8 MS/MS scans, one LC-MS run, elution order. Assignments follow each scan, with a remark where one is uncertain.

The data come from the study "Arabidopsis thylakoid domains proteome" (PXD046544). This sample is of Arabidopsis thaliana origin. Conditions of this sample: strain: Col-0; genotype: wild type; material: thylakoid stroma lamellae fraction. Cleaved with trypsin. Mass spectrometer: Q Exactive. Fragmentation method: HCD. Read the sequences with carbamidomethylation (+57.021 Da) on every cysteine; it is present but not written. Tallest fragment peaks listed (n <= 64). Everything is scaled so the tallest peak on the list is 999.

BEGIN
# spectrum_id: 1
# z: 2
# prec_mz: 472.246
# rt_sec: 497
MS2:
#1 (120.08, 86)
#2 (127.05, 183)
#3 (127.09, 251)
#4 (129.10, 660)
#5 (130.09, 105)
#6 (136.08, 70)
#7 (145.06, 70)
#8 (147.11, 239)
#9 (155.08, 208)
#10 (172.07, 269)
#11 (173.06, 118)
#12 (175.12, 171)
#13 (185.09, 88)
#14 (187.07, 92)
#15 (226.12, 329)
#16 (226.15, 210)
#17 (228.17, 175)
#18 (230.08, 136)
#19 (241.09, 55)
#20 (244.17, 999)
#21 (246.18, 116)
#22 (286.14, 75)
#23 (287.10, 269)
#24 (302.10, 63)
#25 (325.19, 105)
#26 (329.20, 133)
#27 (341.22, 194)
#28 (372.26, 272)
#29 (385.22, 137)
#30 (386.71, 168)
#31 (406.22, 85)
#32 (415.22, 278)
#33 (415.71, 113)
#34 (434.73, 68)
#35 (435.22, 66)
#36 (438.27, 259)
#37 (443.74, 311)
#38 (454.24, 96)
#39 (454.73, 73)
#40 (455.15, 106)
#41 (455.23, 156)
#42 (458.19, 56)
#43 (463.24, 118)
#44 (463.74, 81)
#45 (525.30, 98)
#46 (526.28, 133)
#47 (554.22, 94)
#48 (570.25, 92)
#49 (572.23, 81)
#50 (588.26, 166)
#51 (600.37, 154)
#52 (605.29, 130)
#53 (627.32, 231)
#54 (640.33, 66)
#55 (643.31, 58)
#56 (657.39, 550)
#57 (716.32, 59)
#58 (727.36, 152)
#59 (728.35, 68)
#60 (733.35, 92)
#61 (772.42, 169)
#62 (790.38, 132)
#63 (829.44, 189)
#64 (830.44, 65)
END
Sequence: GGGDGEVKPK - secure, 99%
Mods: none | Calculated mass: 942.4771 Da | Explained intensity: 60%
Interpreted peaks: 147.11 = y1, 244.17 = y2, 372.26 = y3, 600.37 = y5, 657.39 = y6, 329.20 = y6^2, 772.42 = y7, 386.71 = y7^2, 829.44 = y8, 415.22 = y8^2, 443.74 = y9^2, 172.07 = b3, 287.10 = b4, 572.23 = b7, 129.10 = y1-H2O, 130.09 = y1-NH3, 226.15 = y2-H2O, 406.22 = y8-H2O^2, 434.73 = y9-H2O^2, 435.22 = y9-NH3^2, 455.15 = b6-H2O, 554.22 = b7-H2O, 463.24 = precursor-H2O^2, 463.74 = precursor-NH3^2, 145.06 = internal-GD-CO, 173.06 = internal-GD, 187.07 = internal-GE, 228.17 = internal-VK, 230.08 = internal-GGD, 286.14 = internal-GEV, 302.10 = internal-DGE

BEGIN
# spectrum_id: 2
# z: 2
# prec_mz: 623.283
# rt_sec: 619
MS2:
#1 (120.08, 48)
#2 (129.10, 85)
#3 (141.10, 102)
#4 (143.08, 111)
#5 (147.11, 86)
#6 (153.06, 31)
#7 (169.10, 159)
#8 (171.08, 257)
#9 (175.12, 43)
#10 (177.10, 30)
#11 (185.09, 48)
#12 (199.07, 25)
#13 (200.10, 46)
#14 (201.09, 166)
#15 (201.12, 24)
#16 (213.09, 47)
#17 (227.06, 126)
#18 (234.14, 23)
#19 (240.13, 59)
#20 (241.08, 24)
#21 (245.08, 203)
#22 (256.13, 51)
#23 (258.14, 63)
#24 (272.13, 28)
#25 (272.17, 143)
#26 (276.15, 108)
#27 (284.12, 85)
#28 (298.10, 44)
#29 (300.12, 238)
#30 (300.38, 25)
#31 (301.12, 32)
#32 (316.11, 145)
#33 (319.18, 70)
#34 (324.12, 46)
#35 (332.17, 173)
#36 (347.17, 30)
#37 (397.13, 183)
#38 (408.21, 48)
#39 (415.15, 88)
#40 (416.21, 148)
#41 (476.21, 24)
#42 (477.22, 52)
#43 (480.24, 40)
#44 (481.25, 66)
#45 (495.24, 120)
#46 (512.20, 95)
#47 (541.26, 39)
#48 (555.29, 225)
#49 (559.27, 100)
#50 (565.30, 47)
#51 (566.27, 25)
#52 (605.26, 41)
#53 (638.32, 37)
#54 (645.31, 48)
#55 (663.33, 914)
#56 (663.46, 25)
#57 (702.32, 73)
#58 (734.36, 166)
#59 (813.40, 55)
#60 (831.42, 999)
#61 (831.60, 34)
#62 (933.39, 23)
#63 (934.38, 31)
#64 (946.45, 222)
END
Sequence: (fo)-AAEDPAPASSSSK - probable, 85%
Mods: formylation on the N-terminus | Calculated mass: 1244.5521 Da | Explained intensity: 77%
Interpreted peaks: 147.11 = y1, 234.14 = y2, 408.21 = y4, 495.24 = y5, 566.27 = y6, 663.33 = y7, 332.17 = y7^2, 734.36 = y8, 831.42 = y9, 416.21 = y9^2, 946.45 = y10, 171.08 = b2, 300.12 = b3, 415.15 = b4, 512.20 = b5, 129.10 = y1-H2O, 645.31 = y7-H2O, 813.40 = y9-H2O, 153.06 = b2-H2O, 397.13 = b4-H2O, 143.08 = a2, 272.13 = a3, 141.10 = internal-PA-CO, 169.10 = internal-PA, 185.09 = internal-DP-CO, 201.09 = internal-AE, 213.09 = internal-DP, 227.06 = internal-ED-H2O, 240.13 = internal-APA, 245.08 = internal-ED, 256.13 = internal-PAS, 284.12 = internal-DPA, 298.10 = internal-AED-H2O, 316.11 = internal-AED

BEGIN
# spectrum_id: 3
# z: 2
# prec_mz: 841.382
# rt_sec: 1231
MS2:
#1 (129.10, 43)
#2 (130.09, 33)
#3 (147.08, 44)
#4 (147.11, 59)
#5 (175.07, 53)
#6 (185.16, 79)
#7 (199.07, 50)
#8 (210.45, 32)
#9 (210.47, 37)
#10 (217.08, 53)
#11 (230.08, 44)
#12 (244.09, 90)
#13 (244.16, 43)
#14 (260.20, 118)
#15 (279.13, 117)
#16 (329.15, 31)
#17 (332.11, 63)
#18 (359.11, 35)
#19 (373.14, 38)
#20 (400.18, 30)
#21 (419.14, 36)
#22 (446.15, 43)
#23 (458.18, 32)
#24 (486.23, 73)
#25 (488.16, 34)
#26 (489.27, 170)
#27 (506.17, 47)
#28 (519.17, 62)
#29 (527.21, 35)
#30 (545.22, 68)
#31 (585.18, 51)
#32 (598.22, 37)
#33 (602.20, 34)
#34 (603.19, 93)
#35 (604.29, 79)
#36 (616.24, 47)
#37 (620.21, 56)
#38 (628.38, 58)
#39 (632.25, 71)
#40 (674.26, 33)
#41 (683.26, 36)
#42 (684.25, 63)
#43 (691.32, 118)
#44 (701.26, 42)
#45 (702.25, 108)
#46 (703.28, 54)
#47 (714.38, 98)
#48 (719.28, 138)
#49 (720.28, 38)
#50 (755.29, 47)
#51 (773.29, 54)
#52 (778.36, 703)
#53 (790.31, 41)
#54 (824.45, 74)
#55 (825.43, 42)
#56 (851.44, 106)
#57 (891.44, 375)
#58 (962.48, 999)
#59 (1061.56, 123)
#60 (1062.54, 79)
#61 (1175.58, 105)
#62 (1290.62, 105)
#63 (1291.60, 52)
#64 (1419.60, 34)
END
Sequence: SSSEDNVAISSDGGDLK picked at isotope +1 - secure, 99%
Mods: none | Calculated mass: 1679.7486 Da | Explained intensity: 72%
Interpreted peaks: 147.11 = y1, 260.20 = y2, 489.27 = y5, 604.29 = y6, 691.32 = y7, 778.36 = y8, 891.44 = y9, 962.48 = y10, 1061.56 = y11, 1175.58 = y12, 1290.62 = y13, 175.07 = b2, 506.17 = b5, 620.21 = b6, 719.28 = b7, 790.31 = b8, 129.10 = y1-H2O, 130.09 = y1-NH3, 244.09 = b3-H2O, 373.14 = b4-H2O, 488.16 = b5-H2O, 602.20 = b6-H2O, 603.19 = b6-NH3, 701.26 = b7-H2O, 702.25 = b7-NH3, 773.29 = b8-NH3, 147.08 = a2, 199.07 = internal-SE-H2O, 217.08 = internal-SE, 230.08 = internal-DN, 329.15 = internal-DNV, 332.11 = internal-SED, 400.18 = internal-DNVA, 419.14 = internal-SSED, 446.15 = internal-SEDN

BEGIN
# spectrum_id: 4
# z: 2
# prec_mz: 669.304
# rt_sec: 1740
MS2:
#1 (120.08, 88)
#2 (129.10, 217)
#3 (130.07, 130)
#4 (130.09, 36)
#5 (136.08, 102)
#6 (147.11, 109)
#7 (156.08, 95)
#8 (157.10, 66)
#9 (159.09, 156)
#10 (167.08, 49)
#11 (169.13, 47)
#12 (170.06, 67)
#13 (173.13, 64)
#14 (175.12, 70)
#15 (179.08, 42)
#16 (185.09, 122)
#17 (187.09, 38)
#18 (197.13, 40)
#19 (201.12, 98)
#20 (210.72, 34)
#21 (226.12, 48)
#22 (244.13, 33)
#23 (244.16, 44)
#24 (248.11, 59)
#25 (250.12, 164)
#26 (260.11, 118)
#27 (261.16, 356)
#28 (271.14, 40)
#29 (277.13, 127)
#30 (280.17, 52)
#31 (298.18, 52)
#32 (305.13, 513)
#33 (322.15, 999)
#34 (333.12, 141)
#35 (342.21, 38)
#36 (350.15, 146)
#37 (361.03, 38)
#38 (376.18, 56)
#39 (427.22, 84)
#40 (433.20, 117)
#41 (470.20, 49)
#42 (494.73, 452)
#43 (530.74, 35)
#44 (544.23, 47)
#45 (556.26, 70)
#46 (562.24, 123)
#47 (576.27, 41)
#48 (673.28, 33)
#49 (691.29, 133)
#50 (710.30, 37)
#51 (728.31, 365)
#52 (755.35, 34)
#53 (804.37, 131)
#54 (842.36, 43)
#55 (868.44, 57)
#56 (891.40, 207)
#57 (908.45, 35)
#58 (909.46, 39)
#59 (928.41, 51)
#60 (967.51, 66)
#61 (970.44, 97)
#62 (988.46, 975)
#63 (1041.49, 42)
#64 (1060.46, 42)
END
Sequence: WYPSIEEGN(deam)NK - probable, 95%
Mods: deamidation on N9 | Calculated mass: 1336.5935 Da | Explained intensity: 64%
Interpreted peaks: 147.11 = y1, 261.16 = y2, 376.18 = y3, 433.20 = y4, 562.24 = y5, 691.29 = y6, 804.37 = y7, 891.40 = y8, 988.46 = y9, 494.73 = y9^2, 576.27 = y10^2, 350.15 = b2, 129.10 = y1-H2O, 130.09 = y1-NH3, 244.13 = y2-NH3, 673.28 = y6-H2O, 970.44 = y9-H2O, 322.15 = a2, 157.10 = internal-PS-CO, 167.08 = internal-PS-H2O, 173.13 = internal-SI-CO, 185.09 = internal-PS, 201.12 = internal-SI, 280.17 = internal-PSI-H2O, 298.18 = internal-PSI, 427.22 = internal-PSIE, 556.26 = internal-PSIEE, 136.08 = immonium Y, 159.09 = immonium W

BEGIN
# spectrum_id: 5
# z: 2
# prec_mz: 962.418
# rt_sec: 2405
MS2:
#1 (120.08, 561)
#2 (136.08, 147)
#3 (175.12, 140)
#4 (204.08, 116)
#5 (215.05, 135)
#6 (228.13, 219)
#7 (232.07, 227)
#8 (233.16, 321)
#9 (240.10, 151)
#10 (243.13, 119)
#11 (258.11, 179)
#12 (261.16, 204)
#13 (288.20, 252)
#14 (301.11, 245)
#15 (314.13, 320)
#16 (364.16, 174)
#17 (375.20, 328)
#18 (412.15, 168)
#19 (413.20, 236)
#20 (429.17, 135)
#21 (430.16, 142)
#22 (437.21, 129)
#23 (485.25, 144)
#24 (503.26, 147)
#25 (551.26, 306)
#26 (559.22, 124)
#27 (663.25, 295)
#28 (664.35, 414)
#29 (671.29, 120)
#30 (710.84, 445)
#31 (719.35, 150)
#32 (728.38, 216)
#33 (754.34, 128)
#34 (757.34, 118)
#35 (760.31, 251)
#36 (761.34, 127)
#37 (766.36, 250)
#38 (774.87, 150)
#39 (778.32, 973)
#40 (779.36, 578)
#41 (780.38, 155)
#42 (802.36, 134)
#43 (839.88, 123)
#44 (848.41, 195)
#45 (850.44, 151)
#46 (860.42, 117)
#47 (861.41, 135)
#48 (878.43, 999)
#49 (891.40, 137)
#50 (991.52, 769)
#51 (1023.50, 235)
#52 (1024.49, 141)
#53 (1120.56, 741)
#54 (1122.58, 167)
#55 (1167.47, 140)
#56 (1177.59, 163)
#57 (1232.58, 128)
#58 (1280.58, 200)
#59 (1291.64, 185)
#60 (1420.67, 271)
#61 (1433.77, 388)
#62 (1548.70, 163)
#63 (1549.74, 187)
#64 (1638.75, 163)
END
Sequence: ACPTDVLEM(ox)IPW(ox)DGCK - outside chance, 35%; alternatively ACPTDVLEM(ox)IP(ox)WDGCK - outside chance, 5%
The doubt is over which residue is modified.
Interpreted peaks, assuming the first: 364.16 = y3, 778.32 = y6, 891.40 = y7, 1167.47 = y9, 1280.58 = y10, 232.07 = b2, 757.34 = b7, 663.25 = y5-H2O, 760.31 = y6-H2O, 204.08 = a2

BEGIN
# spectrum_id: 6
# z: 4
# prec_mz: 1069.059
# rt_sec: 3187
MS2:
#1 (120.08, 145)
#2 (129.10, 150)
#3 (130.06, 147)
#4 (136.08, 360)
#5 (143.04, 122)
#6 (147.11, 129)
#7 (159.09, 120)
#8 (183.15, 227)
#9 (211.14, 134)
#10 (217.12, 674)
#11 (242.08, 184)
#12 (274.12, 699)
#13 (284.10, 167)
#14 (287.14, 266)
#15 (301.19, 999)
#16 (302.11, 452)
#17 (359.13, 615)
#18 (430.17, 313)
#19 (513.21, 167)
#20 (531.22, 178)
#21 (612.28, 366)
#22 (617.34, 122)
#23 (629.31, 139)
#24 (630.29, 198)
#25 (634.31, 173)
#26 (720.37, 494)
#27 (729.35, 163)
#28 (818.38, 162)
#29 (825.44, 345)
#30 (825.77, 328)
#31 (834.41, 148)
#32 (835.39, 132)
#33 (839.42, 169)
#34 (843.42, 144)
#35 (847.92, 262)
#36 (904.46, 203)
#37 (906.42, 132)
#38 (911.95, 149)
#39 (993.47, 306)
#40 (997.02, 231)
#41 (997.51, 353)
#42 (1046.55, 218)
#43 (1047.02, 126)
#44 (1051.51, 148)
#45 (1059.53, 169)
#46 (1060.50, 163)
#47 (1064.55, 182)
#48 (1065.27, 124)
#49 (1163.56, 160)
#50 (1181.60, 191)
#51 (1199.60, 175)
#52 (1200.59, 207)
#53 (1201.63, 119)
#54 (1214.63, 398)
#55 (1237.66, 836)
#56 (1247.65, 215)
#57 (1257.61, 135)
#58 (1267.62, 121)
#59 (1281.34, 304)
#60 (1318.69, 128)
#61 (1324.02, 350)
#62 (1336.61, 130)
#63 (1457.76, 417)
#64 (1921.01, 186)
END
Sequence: DWGATVVNADLSKPETIPATLVGIHTVIDCATGRPEEPIK picked at isotope +2 - probable, 90%
Mods: only the fixed ones | Calculated mass: 4270.1944 Da | Explained intensity: 51%
Interpreted peaks: 147.11 = y1, 1257.61 = y11, 629.31 = y11^2, 843.42 = y15^2, 911.95 = y16^2, 997.02 = y18^2, 1046.55 = y19^2, 1237.66 = y23^2, 825.44 = y23^3, 1457.76 = y27^2, 1181.60 = y33^3, 1214.63 = y34^3, 1247.65 = y35^3, 1281.34 = y36^3, 1324.02 = y38^3, 302.11 = b2, 359.13 = b3, 430.17 = b4, 531.22 = b5, 630.29 = b6, 729.35 = b7, 129.10 = y1-H2O, 284.10 = b2-H2O, 513.21 = b5-H2O, 612.28 = b6-H2O, 834.41 = b16-NH3^2, 274.12 = a2, 183.15 = internal-IP-CO, 211.14 = internal-IP, 159.09 = immonium W

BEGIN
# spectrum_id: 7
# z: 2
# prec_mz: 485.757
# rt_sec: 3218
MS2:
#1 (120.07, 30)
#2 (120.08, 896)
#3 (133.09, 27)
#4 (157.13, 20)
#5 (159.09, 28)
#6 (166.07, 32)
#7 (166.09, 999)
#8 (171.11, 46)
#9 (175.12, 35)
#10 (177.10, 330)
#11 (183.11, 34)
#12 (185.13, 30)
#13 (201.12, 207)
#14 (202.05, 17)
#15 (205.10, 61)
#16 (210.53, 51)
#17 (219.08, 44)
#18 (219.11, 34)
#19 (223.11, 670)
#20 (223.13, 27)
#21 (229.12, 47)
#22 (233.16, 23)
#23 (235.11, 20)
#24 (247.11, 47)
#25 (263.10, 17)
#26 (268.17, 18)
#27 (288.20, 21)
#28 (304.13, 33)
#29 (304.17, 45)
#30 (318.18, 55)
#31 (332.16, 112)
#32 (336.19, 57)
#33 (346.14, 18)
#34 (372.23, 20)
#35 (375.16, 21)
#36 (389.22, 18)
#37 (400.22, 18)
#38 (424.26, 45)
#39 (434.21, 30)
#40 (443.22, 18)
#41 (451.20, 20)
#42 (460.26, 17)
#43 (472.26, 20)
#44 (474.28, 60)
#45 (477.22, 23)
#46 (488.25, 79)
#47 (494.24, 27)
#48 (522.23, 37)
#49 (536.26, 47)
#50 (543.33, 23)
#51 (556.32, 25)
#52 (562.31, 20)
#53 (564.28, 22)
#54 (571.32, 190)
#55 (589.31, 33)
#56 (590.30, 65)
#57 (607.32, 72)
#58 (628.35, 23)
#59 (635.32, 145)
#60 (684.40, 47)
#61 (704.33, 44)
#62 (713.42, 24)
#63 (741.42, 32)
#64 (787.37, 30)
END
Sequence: LAM(ox)VGFLGF - secure, 99%
Mods: oxidation on M3 | Calculated mass: 969.4994 Da | Explained intensity: 70%
Interpreted peaks: 166.09 = y1, 223.11 = y2, 336.19 = y3, 185.13 = b2, 332.16 = b3, 488.25 = b5, 635.32 = b6, 205.10 = y2-H2O, 318.18 = y3-H2O, 424.26 = b5-CH4SO, 571.32 = b6-CH4SO, 684.40 = b7-CH4SO, 741.42 = b8-CH4SO, 157.13 = a2, 304.17 = a3, 460.26 = a5, 607.32 = a6, 171.11 = internal-LG, 219.08 = internal-AM(ox), 219.11 = internal-M(ox)V-CO, 247.11 = internal-M(ox)V, 304.13 = internal-M(ox)VG, 451.20 = internal-M(ox)VGF, 120.08 = immonium F

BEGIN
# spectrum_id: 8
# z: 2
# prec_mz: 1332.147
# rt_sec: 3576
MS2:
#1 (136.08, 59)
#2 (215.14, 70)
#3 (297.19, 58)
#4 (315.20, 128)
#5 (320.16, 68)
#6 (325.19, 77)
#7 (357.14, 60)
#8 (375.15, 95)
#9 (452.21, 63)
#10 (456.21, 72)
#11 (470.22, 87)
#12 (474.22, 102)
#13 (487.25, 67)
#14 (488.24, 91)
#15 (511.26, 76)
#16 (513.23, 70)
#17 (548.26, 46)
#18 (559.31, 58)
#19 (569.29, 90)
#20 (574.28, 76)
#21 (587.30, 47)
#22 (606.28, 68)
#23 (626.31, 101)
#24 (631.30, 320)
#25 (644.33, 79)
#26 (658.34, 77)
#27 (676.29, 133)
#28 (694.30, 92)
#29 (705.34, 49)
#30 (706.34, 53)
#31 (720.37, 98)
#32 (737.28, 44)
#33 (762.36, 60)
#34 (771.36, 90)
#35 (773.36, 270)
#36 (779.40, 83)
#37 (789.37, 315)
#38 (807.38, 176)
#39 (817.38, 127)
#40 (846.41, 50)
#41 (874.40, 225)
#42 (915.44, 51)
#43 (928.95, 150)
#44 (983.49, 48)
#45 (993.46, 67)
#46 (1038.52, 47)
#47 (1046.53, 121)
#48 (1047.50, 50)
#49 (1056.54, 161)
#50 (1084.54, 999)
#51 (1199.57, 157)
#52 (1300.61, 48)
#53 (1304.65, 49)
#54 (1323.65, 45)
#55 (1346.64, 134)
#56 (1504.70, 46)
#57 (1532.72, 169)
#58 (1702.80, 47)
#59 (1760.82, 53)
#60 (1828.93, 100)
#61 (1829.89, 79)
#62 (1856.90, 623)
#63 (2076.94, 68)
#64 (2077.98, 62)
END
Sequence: LTGTDVGYPGGLWFDPLGWGSGS(fo)PAK - probable, 85%
Mods: formylation on S23 | Calculated mass: 2662.2704 Da | Explained intensity: 66%
Interpreted peaks: 315.20 = y3, 487.25 = y5, 574.28 = y6, 631.30 = y7, 817.38 = y8, 874.40 = y9, 1084.54 = y11, 1199.57 = y12, 1346.64 = y13, 1532.72 = y14, 1702.80 = y16, 1856.90 = y18, 928.95 = y18^2, 2076.94 = y20, 215.14 = b2, 488.24 = b5, 587.30 = b6, 644.33 = b7, 807.38 = b8, 297.19 = y3-H2O, 470.22 = b5-H2O, 569.29 = b6-H2O, 626.31 = b7-H2O, 789.37 = b8-H2O, 559.31 = a6, 1323.65 = precursor-NH3^2, 320.16 = internal-VGY, 325.19 = internal-PGGL, 357.14 = internal-SGS(fo)P, 375.15 = internal-TGTD, 511.26 = internal-PGGLW, 136.08 = immonium Y